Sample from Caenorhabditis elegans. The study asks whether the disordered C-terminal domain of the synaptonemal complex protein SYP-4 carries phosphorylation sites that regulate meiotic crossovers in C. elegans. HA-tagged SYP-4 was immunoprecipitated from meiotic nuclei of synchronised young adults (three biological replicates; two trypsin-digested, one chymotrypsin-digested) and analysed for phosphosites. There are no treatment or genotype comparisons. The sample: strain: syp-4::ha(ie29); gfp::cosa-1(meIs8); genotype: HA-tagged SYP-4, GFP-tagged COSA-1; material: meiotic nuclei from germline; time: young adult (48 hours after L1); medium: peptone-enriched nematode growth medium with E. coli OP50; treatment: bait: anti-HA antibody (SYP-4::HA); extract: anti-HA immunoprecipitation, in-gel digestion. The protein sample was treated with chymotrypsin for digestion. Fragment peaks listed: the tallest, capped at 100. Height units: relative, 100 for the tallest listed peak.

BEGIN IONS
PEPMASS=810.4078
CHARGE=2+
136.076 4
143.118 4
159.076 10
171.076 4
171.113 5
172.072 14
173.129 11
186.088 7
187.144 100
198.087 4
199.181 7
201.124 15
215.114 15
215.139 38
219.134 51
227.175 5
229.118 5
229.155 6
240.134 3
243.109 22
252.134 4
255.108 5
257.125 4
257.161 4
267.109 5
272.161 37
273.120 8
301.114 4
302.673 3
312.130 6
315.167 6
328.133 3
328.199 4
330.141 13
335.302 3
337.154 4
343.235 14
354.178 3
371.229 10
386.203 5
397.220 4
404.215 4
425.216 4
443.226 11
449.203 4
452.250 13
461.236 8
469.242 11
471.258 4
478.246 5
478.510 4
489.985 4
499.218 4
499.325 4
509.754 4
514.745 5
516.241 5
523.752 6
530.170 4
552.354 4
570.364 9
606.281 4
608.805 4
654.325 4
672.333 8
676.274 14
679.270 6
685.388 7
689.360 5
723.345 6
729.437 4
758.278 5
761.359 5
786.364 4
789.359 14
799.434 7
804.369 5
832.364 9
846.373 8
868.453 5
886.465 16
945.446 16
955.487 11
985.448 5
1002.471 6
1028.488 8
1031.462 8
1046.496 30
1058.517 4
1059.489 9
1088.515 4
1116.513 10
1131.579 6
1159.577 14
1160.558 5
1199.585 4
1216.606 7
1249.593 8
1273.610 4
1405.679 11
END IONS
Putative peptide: TIGVKADNSC(cam)LGGGASL (prob. 99%)
Modified residues: carbamidomethylation on C10; Molecular formula: C66H114N20O25S; Error: +1.6 ppm; Share of listed intensity explained: 59%; Backbone bonds with an ion: 12 of 16; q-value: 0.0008; Protein's organism: Caenorhabditis elegans; Neutral mass: 1618.801 Da; Peptide ends: one end was not made by the enzyme
Ions assigned: 219.134 is y2, 404.215 is y5, 461.236 is y6, 1249.593 is y13, 1405.679 is y15, 215.139 is b2, 272.161 is b3, 371.229 is b4, 499.325 is b5, 570.364 is b6, 685.388 is b7, 799.434 is b8, 886.465 is b9, 1046.496 is b10, 523.752 is b10²⁺, 1159.577 is b11, 1216.606 is b12, 608.805 is b12²⁺, 201.124 is y2-H2O, 386.203 is y5-H2O, 443.226 is y6-H2O, 552.354 is b6-H2O, 868.453 is b9-H2O, 1028.488 is b10-H2O, 514.745 is b10-H2O²⁺, 1199.585 is b12-NH3, 187.144 is a2, 343.235 is a4, 1131.579 is a11, 143.118 is int IG-CO, 159.076 is int AS, 171.113 is int IG, 172.072 is int GGG, 186.088 is int GGA, 243.109 is int GGGA, 273.120 is int GGAS, 301.114 is int ADN, 315.167 is int KAD